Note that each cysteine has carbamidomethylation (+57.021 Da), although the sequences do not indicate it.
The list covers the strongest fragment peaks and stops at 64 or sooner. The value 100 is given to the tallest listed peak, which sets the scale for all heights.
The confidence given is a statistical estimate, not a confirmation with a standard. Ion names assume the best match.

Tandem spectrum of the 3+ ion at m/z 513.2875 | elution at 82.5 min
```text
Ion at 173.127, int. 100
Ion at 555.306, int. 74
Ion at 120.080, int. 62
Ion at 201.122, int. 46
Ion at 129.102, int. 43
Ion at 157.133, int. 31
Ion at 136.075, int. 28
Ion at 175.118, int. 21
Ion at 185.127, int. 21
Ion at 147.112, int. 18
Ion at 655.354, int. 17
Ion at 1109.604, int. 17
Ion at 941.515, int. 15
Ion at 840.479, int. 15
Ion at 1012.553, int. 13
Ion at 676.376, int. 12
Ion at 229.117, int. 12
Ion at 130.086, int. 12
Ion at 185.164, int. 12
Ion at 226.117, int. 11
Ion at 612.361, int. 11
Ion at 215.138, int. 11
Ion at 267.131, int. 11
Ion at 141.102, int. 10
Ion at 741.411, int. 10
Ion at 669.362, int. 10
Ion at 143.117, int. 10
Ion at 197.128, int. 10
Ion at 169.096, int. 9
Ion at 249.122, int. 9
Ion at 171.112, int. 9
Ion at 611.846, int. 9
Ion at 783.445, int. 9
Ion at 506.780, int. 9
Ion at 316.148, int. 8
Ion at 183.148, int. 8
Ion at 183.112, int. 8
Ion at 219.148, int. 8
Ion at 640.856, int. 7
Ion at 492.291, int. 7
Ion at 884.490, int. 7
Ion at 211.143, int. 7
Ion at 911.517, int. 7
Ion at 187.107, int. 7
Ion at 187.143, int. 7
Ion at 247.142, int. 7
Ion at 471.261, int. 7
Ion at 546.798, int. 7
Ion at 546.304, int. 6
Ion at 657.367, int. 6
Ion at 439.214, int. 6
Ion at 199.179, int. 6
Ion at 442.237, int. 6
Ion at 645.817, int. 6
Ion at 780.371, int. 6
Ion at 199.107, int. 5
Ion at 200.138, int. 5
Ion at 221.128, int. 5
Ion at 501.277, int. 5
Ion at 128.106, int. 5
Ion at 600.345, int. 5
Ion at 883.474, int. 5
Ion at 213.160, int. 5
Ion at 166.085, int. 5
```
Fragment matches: y1 +R at 175.118, y4 +VAF at 492.291, y5 +Y at 655.354, y6 +K at 783.445, y7 +T at 884.490, y8 +G at 941.515, y8 2+ at 471.261, y9 +A at 1012.553, y9 2+ at 506.780, y10 +P at 1109.604, y10 2+ at 555.306, y11 2+ +L at 611.846, y12 2+ +D at 669.362, b2 +TV at 201.122, b3 +D at 316.148, b9 at 883.474, y10-H2O 2+ at 546.304, y10-NH3 2+ at 546.798, b2-H2O at 183.112, a2 at 173.127, int. PA-CO at 141.102, int. VA-CO at 143.117, int. PA at 169.096, int. VA at 171.112, int. LP-CO at 183.148, int. LP at 211.143, int. PAG at 226.117, int. DL at 229.117, F immonium at 120.080, Y immonium at 136.075
Plausible peptides:
1. TVDLPAGTKYVAFR (prob. 0.90)
Monoisotopic mass: 1536.8300 Da
Precursor mass error: +6.9 ppm
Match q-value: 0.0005
Measured neutral mass: 1536.841 Da
Order not fixed by the main ion series: T1-V2, V11-F13

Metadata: Protein cleavage by trypsin. The peptide ions were fragmented by HCD; the mass spectrometer was Q Exactive Plus.